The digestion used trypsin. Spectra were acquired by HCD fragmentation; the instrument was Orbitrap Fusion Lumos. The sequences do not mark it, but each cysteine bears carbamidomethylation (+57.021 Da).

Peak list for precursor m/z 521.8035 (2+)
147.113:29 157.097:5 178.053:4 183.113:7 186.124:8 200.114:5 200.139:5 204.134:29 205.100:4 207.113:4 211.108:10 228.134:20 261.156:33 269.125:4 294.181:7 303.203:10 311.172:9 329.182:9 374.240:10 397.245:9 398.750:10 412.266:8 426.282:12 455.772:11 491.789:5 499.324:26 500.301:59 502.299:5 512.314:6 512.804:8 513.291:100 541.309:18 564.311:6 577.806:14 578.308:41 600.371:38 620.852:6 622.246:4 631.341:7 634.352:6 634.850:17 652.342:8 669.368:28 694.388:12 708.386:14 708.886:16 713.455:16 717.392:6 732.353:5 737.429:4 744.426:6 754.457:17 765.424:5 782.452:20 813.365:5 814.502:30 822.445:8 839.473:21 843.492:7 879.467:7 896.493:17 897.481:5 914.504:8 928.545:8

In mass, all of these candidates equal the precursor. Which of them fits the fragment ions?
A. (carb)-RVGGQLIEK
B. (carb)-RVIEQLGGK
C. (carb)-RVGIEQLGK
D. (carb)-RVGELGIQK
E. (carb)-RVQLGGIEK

B.

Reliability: fairly high
What each peak is: 513.291 = precursor-NH3++; 261.156 = y3; 147.113 = y1; 204.134 = y2; 669.368 = b5; 839.473 = b7; 782.452 = b6; 228.134 = int LGG; 541.309 = b4; 896.493 = b8; 754.457 = a6; 374.240 = y4; 186.124 = y2-H2O; 512.804 = precursor-H2O++; 412.266 = b3; 652.342 = b5-NH3; 822.445 = b7-NH3; 631.341 = y6; 843.492 = y8; 879.467 = b8-NH3; 744.426 = y7; 765.424 = b6-NH3; 200.114 = b1; 502.299 = y5